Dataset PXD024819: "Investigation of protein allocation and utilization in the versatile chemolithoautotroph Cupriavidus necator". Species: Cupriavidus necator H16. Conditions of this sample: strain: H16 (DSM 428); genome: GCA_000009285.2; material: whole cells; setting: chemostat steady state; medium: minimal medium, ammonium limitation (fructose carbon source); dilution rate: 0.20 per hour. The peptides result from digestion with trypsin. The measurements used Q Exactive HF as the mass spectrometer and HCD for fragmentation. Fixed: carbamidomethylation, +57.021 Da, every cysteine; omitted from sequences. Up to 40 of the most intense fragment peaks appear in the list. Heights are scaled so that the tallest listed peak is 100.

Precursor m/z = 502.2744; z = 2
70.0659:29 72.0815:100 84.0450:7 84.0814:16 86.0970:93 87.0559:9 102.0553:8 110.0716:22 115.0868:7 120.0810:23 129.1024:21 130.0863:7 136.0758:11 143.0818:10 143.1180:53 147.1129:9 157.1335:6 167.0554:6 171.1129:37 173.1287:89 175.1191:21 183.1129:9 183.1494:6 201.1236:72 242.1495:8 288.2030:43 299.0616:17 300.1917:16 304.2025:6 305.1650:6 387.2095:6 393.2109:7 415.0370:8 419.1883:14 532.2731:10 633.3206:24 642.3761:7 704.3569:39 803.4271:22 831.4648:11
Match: SLVATIN[Deamidated]ER
Confidence: fairly high
Calculated mass: 1002.5346 Da; Precursor error: -0.3 ppm; Intensity explained: 68%; Bonds covered: 6 of 8; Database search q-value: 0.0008; Protein match: Type VI secretion system contractile sheath large subunit (tssC, Q0JYF9); Position in protein: 71-79
Fragment ions:
immonium V 72.0815
immonium L/I 86.0970
a2 173.1287
b2 201.1236
internal-VA-CO 143.1180
y6 704.3569
internal-VA 171.1129
y5 633.3206
y7 803.4271
y1 175.1191
b3 300.1917
y3 419.1883
y4 532.2731
b2-H2O 183.1129
immonium E 102.0553
y7-H2O²⁺ 393.2109
immonium E-H2O 84.0450